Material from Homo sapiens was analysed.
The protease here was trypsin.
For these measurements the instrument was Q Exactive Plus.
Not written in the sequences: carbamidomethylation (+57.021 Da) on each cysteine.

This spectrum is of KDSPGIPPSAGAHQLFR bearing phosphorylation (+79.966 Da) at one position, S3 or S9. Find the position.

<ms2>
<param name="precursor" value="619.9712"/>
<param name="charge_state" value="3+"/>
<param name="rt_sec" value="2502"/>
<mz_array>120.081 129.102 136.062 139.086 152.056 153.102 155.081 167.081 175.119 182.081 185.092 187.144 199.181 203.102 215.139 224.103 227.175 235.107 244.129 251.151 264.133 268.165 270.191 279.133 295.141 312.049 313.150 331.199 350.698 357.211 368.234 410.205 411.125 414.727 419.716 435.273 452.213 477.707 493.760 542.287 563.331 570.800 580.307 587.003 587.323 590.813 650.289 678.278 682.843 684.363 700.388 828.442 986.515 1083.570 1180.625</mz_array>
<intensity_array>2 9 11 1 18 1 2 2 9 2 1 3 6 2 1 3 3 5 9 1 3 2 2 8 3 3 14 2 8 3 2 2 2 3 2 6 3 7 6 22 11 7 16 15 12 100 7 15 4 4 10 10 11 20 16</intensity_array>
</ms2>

S3 is the site: KDS(ph)PGIPPSAGAHQLFR. y10^2 at 542.287, y11^2 at 590.813 and y10 at 1083.570 will fit S3 but will not fit S9.

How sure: almost certain, 99%
Peak identities:
* 175.119 = y1
* 435.273 = y3
* 563.331 = y4
* 700.388 = y5
* 350.698 = y5^2
* 828.442 = y7
* 414.727 = y7^2
* 986.515 = y9
* 493.760 = y9^2
* 1083.570 = y10
* 542.287 = y10^2
* 1180.625 = y11
* 590.813 = y11^2
* 244.129 = b2
* 411.125 = b3
* 678.278 = b6
* 313.150 = b3-H3PO4
* 410.205 = b4-H3PO4
* 580.307 = b6-H3PO4
* 650.289 = a6
* 155.081 = PG internal
* 167.081 = PS-H2O internal
* 185.092 = PS internal
* 268.165 = PGI internal
* 120.081 = immonium F